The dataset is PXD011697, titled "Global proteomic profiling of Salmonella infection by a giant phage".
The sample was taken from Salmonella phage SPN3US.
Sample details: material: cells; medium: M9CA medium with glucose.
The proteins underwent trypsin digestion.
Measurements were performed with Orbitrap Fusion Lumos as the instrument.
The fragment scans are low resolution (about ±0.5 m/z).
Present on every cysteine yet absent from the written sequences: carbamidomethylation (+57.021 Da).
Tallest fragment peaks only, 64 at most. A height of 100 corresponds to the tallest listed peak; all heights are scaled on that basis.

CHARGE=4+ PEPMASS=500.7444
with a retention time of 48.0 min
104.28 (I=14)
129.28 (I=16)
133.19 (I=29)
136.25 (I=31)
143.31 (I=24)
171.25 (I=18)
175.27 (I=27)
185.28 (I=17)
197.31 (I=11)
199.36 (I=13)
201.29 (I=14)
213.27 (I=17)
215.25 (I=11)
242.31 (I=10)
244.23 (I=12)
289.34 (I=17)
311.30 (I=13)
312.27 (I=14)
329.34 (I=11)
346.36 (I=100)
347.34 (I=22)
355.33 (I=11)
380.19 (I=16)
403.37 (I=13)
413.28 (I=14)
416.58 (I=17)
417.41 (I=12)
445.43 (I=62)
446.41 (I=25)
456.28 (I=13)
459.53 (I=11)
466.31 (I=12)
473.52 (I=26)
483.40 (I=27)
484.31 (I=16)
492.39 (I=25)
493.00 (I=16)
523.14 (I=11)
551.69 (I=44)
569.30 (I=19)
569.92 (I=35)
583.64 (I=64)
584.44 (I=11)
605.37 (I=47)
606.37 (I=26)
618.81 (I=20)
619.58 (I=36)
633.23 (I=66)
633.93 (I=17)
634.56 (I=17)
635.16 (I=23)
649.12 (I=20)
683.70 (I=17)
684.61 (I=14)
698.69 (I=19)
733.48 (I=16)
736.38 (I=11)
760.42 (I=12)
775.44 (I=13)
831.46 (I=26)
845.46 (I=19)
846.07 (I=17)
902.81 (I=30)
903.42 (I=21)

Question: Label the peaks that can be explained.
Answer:
* 104.28 = M immonium
* 136.25 = Y immonium
* 175.27 = y1
* 197.31 = b2
* 289.34 = y2
* 312.27 = b3
* 346.36 = y3
* 445.43 = y4
* 446.41 = y4 isotope
* 466.31 = b9++ or b13+++
* 523.14 = b10++
* 551.69 = b11++
* 605.37 = y5
* 633.23 = b12++
* 698.69 = b13++
* 736.38 = y6
* 902.81 = y16++

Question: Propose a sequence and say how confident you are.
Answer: VPDGATRPHLGYMCVGNR
ID confidence: confident

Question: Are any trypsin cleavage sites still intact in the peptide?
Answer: No.

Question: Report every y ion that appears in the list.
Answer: y1, y2, y3, y4, y5, y6 and y16.

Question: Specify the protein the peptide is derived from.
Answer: Putative virion structural protein 10 (SPN3US_0084, G5DEH7), residues 50 to 67.